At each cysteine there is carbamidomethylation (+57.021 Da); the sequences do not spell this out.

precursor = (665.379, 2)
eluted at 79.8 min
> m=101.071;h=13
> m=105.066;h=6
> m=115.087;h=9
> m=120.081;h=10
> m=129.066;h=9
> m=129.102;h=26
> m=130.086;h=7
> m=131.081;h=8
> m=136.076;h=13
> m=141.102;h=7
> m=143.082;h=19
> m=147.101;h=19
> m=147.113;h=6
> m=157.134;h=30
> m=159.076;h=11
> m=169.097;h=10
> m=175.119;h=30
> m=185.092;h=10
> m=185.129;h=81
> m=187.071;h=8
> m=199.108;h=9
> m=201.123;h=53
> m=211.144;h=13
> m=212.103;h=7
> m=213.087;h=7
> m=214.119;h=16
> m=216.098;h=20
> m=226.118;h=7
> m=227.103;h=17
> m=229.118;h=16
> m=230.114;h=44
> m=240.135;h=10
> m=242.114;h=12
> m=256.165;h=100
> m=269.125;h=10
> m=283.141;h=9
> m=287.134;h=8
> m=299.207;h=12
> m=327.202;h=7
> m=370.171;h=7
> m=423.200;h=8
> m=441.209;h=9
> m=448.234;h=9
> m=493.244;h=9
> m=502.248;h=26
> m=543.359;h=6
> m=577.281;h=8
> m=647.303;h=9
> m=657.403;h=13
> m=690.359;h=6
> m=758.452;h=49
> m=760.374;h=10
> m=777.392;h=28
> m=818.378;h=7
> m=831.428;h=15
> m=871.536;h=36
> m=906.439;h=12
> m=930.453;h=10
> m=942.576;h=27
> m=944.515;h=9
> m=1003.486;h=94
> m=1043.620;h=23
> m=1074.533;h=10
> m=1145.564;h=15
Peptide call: GAGTTAITNAALLR, 98%
Molecular formula: C56H100N18O19 | Share of listed intensity explained: 25% | Taxon: Chlamydomonas reinhardtii | Order taken from the database: G1-A2, G3-T4, A10-L13
Fragment annotation:
| m/z | ion |
|---|---|
| 101.071 | a2 |
| 129.066 | b2 |
| 175.119 | y1 |
| 212.103 | int(AGT-18) |
| 230.114 | int(AGT) |
| 269.125 | b4-18 |
| 287.134 | b4 |
| 370.171 | b5-18 |
| 441.209 | b6-18 |
| 543.359 | y5 |
| 657.403 | y6 |
| 758.452 | y7 |
| 871.536 | y8 |
| 942.576 | y9 |
| 1043.620 | y10 |
Probable co-eluting peptide: LAAAPESLELCR (2+, m/z 665.35): b2 185.129, b3 256.165, b4 327.202, y3 448.234, y5 690.359, y6 777.392, y7 906.439, y8 1003.486, y10 1145.564

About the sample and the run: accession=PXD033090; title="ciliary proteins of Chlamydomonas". The sample was obtained from Chlamydomonas reinhardtii. Sample conditions: strain: 21gr (CC-1690, mt+); genotype: wild type; material: cilia. Proteins were cut into peptides with trypsin. Setup: Q Exactive HF, HCD.